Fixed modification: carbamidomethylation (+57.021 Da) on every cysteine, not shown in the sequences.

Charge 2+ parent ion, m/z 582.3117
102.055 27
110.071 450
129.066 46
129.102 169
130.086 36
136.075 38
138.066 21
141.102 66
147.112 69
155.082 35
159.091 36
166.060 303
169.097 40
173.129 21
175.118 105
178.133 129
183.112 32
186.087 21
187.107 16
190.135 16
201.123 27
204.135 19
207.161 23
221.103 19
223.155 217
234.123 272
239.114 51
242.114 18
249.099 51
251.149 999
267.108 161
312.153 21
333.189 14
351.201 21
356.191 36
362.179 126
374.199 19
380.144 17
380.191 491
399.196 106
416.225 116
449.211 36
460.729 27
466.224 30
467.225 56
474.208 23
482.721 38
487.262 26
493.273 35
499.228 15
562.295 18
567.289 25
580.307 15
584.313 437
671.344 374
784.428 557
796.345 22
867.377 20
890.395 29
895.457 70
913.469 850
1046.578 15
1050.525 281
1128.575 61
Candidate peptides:
#1 LHELSPAPGSR: very high
Elemental formula: C50H82N16O16
Monoisotopic mass: 1162.6095 Da
Bond coverage: 8 of 10
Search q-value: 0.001
Residues the ladder does not order: P8-S10
Peak identities:
* 251.15 = b2
* 913.47 = y9
* 784.43 = y8
* 380.19 = b3
* 110.07 = imm. H
* 584.31 = y6
* 671.34 = y7
* 1050.53 = y10
* 223.16 = a2
* 267.11 = int HE
* 362.18 = b3-H2O
* 416.23 = y4
* 399.20 = y4-NH3
* 175.12 = y1
* 895.46 = y9-H2O
* 141.10 = int PA-CO
* 467.23 = int HELS
* 239.11 = int HE-CO
* 249.10 = int HE-H2O
* 169.10 = int PA
* 155.08 = int PG
* 493.27 = b4
* 183.11 = int LS-H2O
* 201.12 = int LS
* 102.06 = imm. E
* 487.26 = y5
* 567.29 = y6-NH3
* 173.13 = int LS-CO
* 562.30 = b5-H2O
* 242.11 = int PGS
* 580.31 = b5

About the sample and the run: Digested with trypsin. Which instrument? Q Exactive. Fragment peaks have been charge-reduced to 1+ wherever their charge could be determined.